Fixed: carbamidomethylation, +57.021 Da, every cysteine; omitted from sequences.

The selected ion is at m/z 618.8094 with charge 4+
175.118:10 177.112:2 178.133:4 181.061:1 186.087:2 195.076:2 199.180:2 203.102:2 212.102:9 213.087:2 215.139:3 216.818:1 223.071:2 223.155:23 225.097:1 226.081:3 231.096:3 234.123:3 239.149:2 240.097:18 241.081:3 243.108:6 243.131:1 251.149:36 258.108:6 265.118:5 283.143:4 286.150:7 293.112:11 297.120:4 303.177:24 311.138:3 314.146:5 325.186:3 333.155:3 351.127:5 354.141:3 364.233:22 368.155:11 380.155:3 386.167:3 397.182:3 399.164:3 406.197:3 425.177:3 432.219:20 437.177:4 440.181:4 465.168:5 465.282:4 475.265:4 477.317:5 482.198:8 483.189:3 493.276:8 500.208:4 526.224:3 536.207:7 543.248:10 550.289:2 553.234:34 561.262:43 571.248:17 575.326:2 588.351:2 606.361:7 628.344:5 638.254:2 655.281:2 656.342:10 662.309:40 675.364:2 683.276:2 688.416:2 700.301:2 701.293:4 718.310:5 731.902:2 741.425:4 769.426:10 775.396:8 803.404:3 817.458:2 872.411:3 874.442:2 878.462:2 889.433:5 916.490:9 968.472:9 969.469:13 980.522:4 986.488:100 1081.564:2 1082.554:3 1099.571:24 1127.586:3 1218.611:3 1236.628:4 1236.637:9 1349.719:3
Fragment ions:
175.118  y_1
186.087  internal-NA
203.102  internal-TE-CO
212.102  internal-PN
213.087  internal-TE-H2O
215.139  internal-LT
223.155  internal-LH-CO
231.096  internal-TE
240.097  b_2-H2O
241.081  b_2-NH3
243.108  internal-QN
243.131  internal-EI
251.149  internal-LH
258.108  b_2
265.118  internal-YE-CO
283.143  internal-FY-CO
286.150  y_2-NH3
293.112  internal-YE
303.177  y_2
311.138  internal-FY
314.146  internal-QNA
325.186  internal-LPN
333.155  internal-NAF
364.233  internal-ILH
368.155  b_3-H2O
386.167  b_3
406.197  internal-YEI
432.219  y_3
440.181  internal-FYE
477.317  internal-ILHL
482.198  b_4-H2O
493.276  internal-EILH
500.208  b_4
543.248  y_4-H2O
550.289  y_9²⁺
553.234  b_5-H2O
561.262  y_4
571.248  b_5
662.309  y_5
675.364  y_11²⁺
700.301  b_6-H2O
701.293  b_6-NH3
718.310  b_6
731.902  y_12²⁺
775.396  y_6
872.411  y_7-NH3
889.433  y_7
968.472  y_8-H2O
969.469  y_8-NH3
986.488  y_8
1081.564  y_9-H2O
1082.554  y_9-NH3
1099.571  y_9
1218.611  y_10-H2O
1236.637  y_10
1349.719  y_11
Best match: EQQNAFYEILHLPNLTEEQR
P(correct): 0.99
Other candidates: -
Chemical formula: C109H166N30O36 | Monoisotopic mass: 2471.2081 Da | Mass error: +0.2 ppm | Explained intensity: 80% | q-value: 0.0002 | Source protein: Immunoglobulin G-binding protein A (spa, P38507) | Protein positions: 277-296 | Protein's organism: Staphylococcus aureus

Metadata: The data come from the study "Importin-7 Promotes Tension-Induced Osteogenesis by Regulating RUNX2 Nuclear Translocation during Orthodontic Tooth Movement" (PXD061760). Sample organism: Rattus norvegicus. The sample: material: bone marrow mesenchymal stem cells (lysate); pull-down: anti-IPO7 antibody; extract: immunoprecipitate. The sample was digested using trypsin. Source instrument: Q Exactive. Multiply charged fragments may be listed at their singly charged m/z, since the data were charge-deconvoluted.